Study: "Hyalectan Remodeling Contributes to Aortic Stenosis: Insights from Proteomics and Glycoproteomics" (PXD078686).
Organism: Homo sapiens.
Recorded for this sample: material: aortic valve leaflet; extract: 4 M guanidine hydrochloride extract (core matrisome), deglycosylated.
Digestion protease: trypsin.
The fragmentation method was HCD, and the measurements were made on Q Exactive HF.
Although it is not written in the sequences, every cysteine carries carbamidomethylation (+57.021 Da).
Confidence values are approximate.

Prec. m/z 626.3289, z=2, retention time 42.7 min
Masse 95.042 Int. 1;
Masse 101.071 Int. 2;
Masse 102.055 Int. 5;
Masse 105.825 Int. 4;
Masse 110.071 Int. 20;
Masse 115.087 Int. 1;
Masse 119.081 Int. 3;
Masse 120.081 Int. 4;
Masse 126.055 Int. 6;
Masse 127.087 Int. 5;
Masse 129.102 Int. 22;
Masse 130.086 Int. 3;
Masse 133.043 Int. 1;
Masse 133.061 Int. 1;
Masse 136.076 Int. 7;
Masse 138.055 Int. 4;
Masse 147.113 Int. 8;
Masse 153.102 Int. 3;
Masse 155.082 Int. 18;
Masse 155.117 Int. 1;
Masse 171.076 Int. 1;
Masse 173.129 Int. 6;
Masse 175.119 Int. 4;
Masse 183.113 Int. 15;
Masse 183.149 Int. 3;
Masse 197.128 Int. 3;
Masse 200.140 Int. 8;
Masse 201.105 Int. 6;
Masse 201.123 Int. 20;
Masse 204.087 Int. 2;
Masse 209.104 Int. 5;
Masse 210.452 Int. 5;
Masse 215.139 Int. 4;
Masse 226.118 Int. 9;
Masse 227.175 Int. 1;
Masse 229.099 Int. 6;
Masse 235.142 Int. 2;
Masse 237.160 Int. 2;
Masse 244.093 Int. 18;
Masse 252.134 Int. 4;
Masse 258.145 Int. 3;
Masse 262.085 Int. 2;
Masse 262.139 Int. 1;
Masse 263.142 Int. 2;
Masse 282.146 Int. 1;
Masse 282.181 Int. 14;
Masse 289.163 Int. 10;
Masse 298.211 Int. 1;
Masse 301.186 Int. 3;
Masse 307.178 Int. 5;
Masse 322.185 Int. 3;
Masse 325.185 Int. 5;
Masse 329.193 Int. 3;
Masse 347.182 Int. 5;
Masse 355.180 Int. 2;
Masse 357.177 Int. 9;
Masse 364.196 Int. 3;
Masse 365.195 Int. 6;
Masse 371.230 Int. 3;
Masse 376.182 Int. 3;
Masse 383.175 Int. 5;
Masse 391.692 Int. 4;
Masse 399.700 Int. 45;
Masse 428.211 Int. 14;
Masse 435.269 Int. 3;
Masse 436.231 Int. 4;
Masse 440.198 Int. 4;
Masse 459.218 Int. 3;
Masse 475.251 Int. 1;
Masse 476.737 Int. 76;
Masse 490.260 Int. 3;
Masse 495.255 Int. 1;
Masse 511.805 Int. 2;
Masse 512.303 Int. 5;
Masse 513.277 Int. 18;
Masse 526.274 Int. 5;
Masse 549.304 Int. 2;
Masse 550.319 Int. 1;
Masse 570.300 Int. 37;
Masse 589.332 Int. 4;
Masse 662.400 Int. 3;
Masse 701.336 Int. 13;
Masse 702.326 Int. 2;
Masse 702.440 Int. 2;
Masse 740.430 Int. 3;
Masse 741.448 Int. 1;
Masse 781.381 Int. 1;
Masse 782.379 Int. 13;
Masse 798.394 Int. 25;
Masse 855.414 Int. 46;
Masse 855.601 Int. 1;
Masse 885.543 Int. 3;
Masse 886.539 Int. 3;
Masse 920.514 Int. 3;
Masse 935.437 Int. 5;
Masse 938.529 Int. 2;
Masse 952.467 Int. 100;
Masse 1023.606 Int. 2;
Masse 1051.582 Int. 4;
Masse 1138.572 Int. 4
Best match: ISVPGPMGPSGPR
P(correct): 99%
Alternatives: nothing close
PTMs: none | Monoisotopic mass: 1250.6441 Da | Precursor error: -0.7 ppm | Matched intensity: 62%
Matched peaks: 952.467 [y10+] | 476.737 [y10++] | 855.414 [y9+] | 399.700 [y8++] | 570.300 [y6+] | 798.394 [y8+] | 201.123 [b2+] | 155.082 [PG internal] | 513.277 [y5+] | 183.113 [b2-H2O+] | 428.211 [y9++] | 282.181 [b3-H2O+] | 701.336 [y7+] | 173.129 [a2+] | 229.099 [PM internal] | 201.105 [PM-CO internal] | 127.087 [PG-CO internal] | 383.175 [PGPM internal] | 526.274 [y11++] | 935.437 [y10-NH3+] | 252.134 [PGP internal] | 175.119 [y1+] | 1138.572 [y12+] | 440.198 [PGPMG internal] | 197.128 [VP internal] | 329.193 [y3+]